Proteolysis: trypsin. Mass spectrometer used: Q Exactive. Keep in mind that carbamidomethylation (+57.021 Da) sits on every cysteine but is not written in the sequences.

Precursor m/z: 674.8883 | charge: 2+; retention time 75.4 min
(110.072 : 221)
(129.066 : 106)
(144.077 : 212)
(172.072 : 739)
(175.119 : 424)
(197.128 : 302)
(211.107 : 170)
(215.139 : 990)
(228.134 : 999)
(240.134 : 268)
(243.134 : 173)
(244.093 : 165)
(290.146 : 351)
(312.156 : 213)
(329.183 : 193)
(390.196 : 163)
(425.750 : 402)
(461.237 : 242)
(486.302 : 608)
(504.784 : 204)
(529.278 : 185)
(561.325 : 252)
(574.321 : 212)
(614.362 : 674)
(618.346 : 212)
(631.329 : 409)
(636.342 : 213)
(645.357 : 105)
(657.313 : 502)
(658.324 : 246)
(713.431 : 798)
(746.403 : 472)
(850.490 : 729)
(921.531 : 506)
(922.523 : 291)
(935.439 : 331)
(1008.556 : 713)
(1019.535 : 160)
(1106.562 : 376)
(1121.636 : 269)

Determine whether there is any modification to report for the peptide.
The answer is no.

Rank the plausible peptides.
{"LNLSAHVQPITR": "99%"}

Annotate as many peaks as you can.
imm H at 110.07; y1+ at 175.12; int. IT-H2O at 197.13; b2-NH3+ at 211.11; int. IT at 215.14; b2+ at 228.13; y7++ at 425.75; y4+ at 486.30; y9++ at 504.78; y10++ at 561.33; y5+ at 614.36; y11++ at 618.35; b6+ at 636.34; y6+ at 713.43; y7+ at 850.49; y8+ at 921.53; y9+ at 1008.56; y10+ at 1121.64

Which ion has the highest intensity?
Ion: b2+. m/z: 228.134. Corresponds to the first 2 residues (LN), charge 1+.